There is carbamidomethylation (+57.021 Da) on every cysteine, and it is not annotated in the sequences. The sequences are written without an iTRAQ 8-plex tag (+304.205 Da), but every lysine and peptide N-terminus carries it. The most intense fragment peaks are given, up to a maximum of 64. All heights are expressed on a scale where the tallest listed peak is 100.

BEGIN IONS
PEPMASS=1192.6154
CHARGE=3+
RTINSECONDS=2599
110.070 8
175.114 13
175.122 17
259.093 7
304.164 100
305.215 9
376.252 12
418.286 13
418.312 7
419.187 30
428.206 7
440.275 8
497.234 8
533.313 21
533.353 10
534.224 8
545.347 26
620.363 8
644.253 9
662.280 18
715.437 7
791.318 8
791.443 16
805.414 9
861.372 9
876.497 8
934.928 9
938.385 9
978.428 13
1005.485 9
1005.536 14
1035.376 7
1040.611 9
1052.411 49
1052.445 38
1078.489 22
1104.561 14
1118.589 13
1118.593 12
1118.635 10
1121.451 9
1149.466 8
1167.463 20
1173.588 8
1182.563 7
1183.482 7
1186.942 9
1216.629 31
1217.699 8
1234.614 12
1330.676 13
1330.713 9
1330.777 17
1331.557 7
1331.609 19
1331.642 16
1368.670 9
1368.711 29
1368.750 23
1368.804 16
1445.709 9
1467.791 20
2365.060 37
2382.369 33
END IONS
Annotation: 1368.71 y13; 545.35 y5; 1467.79 b11; 175.12 y1; 1330.78 b10; 791.44 b12++; 1005.54 b7; 1104.56 b18++; 376.25 b1; 1118.59 b8; 305.22 whole tag; 805.41 b5; 1040.61 y10; 1186.94 precursor-NH3+++; 110.07 immonium H; 1217.70 b9; 876.50 b6; 428.21 int CGPL
Top candidate: AESNVAELVIHNPGVEEDPACGPLIDSVALR
Reliability: 0.90
Calculated mass: 3574.8244 Da
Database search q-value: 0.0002
Precursor neutral mass: 3574.824 Da
Order taken from the database: E2-V5, P13-D18, P19-C21, G22-D26, S27-L30

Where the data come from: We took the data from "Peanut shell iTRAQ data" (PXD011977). In terms of species, the sample is from Arachis hypogaea. Conditions of this sample: run type: fraction series; material: shell; extract: high-pH reversed-phase peptide fraction; itraq channels: mixed treatment conditions. Cleavage enzyme: trypsin. Instrument = TripleTOF 5600.